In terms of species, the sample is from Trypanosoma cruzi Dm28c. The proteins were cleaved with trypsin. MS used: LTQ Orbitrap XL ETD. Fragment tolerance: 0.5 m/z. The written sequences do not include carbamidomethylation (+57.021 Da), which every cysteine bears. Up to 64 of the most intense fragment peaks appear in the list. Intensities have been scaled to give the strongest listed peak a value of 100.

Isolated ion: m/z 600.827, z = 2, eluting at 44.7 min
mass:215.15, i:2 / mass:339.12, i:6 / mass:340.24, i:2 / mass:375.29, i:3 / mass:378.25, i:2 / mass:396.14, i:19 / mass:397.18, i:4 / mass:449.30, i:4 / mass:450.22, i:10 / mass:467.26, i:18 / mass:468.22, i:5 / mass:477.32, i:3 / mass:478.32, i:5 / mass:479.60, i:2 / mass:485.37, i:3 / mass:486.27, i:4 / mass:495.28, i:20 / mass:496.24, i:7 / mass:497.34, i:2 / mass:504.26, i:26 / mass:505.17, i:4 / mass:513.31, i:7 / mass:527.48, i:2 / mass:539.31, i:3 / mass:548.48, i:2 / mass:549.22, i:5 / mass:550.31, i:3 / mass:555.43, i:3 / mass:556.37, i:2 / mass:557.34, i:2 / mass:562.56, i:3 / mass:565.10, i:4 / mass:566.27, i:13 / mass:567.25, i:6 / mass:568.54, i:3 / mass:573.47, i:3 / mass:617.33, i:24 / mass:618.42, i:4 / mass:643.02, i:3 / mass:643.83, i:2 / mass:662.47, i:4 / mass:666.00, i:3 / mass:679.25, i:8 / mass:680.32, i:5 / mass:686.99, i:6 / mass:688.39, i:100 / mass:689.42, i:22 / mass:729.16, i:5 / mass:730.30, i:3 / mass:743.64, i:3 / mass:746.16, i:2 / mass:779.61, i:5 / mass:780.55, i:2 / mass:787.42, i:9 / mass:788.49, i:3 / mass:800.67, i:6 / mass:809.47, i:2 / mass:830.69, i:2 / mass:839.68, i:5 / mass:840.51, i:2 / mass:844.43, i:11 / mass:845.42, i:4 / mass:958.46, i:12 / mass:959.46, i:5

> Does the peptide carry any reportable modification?
Modifications to report: none.

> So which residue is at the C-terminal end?
Lysine, i.e. K.

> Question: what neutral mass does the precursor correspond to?
From (m/z − 1.00728) × 2 we get 1199.639 Da.

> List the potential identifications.
ELNGVAIEVEK (prob. 99%)

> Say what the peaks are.
y6 688.39
y4 504.26
y5 617.33
y6 isotope 689.42
b5-H2O 495.28
b4-H2O 396.14
b6-H2O 566.27
y9 958.46
y8 844.43
y7 787.42
b7-H2O 679.25
b5 513.31
b3-H2O 339.12
y9 isotope 959.46
y4-H2O 486.27
y8 isotope 845.42
y4 isotope 505.17
y5 isotope 618.42
y3 375.29
y7 isotope 788.49
a2 215.15
b8-NH3 809.47

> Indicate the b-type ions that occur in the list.
b5.

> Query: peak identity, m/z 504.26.
The ion y4 accounts for m/z 504.26: the last 4 residues (EVEK), charge 1+.

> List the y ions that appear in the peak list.
y3, y4, y5, y6, y7, y8 and y9.